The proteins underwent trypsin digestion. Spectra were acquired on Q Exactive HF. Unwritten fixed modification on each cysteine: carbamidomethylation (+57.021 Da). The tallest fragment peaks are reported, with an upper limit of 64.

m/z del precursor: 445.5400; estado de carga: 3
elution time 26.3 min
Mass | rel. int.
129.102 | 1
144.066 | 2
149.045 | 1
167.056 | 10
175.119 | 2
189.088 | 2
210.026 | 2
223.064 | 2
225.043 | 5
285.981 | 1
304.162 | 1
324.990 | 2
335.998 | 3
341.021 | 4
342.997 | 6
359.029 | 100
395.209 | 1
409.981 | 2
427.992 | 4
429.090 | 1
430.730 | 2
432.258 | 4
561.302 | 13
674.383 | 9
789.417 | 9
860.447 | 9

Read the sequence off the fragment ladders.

The uncharged mass of the precursor at m/z 445.5400 (3+) is 1333.598 Da.

y series, read from the C-terminus, starting from water plus a proton (19.018):
y1 175.119: +156.101 = R
y2 304.162: +129.043 = E
y3 432.258: +128.096 = K
y4 561.302: +129.044 = E
y5 674.383: +113.081 = L/I
y6 789.417: +115.034 = D
y7 860.447: +71.030 = A
Gap from the last y ion to MH+: 474.16 = a gap (residues unknown)

That gives (474.16 Da)ADLEKER; these steps do not settle the rest. L = Leu or Ile.

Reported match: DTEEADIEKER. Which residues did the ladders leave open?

474.16 Da is DTEE, whose residues add up to 474.160.
Its calculated mass is 1333.600 Da, and the precursor gives 1333.598.

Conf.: near certain
What each peak is: 175.119 is y1+, 304.162 is y2+, 432.258 is y3+, 561.302 is y4+, 674.383 is y5+, 789.417 is y6+, 395.209 is y6++, 860.447 is y7+, 430.730 is y7++, 189.088 is a2+